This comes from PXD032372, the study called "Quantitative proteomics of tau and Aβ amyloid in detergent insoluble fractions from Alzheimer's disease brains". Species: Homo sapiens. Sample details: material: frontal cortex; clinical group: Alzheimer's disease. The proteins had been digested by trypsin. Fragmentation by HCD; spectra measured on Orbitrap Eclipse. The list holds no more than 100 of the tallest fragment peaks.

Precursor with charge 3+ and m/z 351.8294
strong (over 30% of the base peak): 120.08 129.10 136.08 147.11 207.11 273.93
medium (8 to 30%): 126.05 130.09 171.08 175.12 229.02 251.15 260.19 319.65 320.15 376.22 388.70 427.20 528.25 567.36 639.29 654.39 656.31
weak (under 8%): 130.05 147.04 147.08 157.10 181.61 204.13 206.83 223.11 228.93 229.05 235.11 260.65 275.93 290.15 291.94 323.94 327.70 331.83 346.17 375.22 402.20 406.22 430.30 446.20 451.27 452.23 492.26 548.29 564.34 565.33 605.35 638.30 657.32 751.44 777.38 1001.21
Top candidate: YSFQTHDR (0.99)
Molecular formula: C46H64N14O15; Calculated monoisotopic mass: 1052.4676 Da; Precursor error: -1.1 ppm; Matched intensity: 35%; Cleavages seen: 6 of 7; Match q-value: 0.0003; Protein's organism: Homo sapiens; Measured neutral mass: 1052.466 Da
Peak assignments:
136.08 imm(Y)
120.08 imm(F)
528.25 y4
656.31 y5
320.15 y5-NH3++
175.12 y1
427.20 y3
319.65 y5-H2O++
639.29 y5-NH3
402.20 y6++
223.11 a2
638.30 y5-H2O
290.15 y2